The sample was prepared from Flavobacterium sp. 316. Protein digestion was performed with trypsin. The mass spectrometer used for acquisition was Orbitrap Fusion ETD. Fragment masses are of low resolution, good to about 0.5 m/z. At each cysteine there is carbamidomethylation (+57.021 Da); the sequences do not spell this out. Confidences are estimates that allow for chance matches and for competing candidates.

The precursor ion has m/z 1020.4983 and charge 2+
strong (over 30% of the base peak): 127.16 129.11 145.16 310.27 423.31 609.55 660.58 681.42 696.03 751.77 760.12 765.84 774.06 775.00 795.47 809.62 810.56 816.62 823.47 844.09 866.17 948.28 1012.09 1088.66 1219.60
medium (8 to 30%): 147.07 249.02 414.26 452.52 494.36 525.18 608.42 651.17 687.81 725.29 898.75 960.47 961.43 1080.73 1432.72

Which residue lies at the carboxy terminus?
That is lysine (K).

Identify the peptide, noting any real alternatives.
VKGTASHAAHQNDDNALYK
Match probability: 99%
Close rivals: none close

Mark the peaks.
- 129.11: y_1-H2O
- 147.07: y_1
- 310.27: y_2
- 423.31: y_3
- 494.36: y_4
- 608.42: y_5
- 609.55: y_10^2
- 681.42: b_7
- 774.06: b_15^2
- 809.62: b_16^2
- 823.47: b_9
- 866.17: b_17^2
- 960.47: b_10
- 1080.73: y_9
- 1088.66: b_11
- 1432.72: b_14

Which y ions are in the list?
y1, y2, y3, y4, y5, y9 and y10.

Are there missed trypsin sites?
Yes, 1: after K2.

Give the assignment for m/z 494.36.
The ion at m/z 494.36 is y_4, corresponding to the last 4 residues (ALYK), charge 1+.